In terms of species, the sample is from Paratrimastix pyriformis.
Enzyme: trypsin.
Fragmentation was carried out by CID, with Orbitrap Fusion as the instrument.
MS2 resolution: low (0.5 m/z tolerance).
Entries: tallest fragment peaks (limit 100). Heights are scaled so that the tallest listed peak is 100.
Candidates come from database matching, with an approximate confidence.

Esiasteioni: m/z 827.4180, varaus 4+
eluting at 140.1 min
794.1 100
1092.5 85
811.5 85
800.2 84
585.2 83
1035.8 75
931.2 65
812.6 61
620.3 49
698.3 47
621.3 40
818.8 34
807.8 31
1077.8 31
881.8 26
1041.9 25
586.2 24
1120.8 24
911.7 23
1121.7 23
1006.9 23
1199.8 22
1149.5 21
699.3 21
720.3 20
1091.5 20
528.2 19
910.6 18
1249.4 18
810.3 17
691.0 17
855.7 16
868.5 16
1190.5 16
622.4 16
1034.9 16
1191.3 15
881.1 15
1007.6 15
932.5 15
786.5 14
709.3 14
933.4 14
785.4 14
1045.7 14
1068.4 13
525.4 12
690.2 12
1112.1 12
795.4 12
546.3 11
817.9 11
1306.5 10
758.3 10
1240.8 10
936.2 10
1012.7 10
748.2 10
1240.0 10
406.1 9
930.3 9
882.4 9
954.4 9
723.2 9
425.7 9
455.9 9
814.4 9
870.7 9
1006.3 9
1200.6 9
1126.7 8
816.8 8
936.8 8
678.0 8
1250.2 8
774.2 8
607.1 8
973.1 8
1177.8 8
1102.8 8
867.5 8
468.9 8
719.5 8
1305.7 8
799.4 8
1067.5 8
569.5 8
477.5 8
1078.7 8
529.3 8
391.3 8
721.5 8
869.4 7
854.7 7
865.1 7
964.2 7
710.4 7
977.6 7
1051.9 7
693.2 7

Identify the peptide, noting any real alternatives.
(+229.16)-GMGAYTGSISAEMLHEFGINTVILGHSER (prob. 99%)

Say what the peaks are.
391.3 y3+, 528.2 y4+, 585.2 y5+, 698.3 y6+, 811.5 y7+, 910.6 y8+, 455.9 y8++, 786.5 y14++, 911.7 y16++, 1120.8 y20++, 1249.4 y23++, 546.3 b4+, 709.3 b5+, 810.3 b6+, 867.5 b7+, 954.4 b8+, 1067.5 b9+, 800.2 b14++, 868.5 b15++, 1034.9 b18++, 1091.5 b19++, 529.3 y4+ isotope, 586.2 y5+ isotope, 699.3 y6+ isotope, 710.4 b5+ isotope

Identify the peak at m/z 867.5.
Peak at m/z 867.5, assigned b7+: the first 7 residues (GMGAYTG), charge 1+.

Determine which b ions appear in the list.
b4, b5, b6, b7, b8, b9, b14, b15, b18 and b19.

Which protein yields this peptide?
Triosephosphate isomerase (TPI, A0SNX0), residues 73 to 101.

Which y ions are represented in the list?
y3, y4, y5, y6, y7, y8, y14, y16, y20 and y23.